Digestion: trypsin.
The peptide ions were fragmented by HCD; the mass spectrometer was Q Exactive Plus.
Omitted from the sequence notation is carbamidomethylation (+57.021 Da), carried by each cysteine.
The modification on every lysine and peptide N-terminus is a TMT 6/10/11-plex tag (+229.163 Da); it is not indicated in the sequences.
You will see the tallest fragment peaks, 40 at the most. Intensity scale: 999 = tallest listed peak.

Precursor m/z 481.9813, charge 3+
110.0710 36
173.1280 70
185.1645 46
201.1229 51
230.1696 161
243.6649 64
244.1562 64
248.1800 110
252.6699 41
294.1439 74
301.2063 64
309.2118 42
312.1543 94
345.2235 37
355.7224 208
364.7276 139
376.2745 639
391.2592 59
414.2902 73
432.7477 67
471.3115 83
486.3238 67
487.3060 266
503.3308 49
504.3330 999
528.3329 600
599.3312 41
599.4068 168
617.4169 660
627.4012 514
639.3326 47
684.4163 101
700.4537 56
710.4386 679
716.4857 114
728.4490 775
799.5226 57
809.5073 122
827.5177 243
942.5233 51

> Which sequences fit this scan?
{"ALGGVTVLQK": "99%"}

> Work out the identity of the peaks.
376.2745 = y1; 504.3330 = y2; 252.6699 = y2²⁺; 617.4169 = y3; 309.2118 = y3²⁺; 716.4857 = y4; 301.2063 = b1; 414.2902 = b2; 471.3115 = b3; 528.3329 = b4; 627.4012 = b5; 728.4490 = b6; 827.5177 = b7; 486.3238 = y2-H2O; 487.3060 = y2-NH3; 244.1562 = y2-NH3²⁺; 599.4068 = y3-H2O; 799.5226 = y5-H2O; 710.4386 = b6-H2O; 809.5073 = b7-H2O; 700.4537 = a6; 173.1280 = int(VT-CO); 201.1229 = int(VT); 230.1696 = tag ion

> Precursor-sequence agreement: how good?
theoretical_mz=481.9815; error=-0.4 ppm.

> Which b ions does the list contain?
b1, b2, b3, b4, b5, b6 and b7.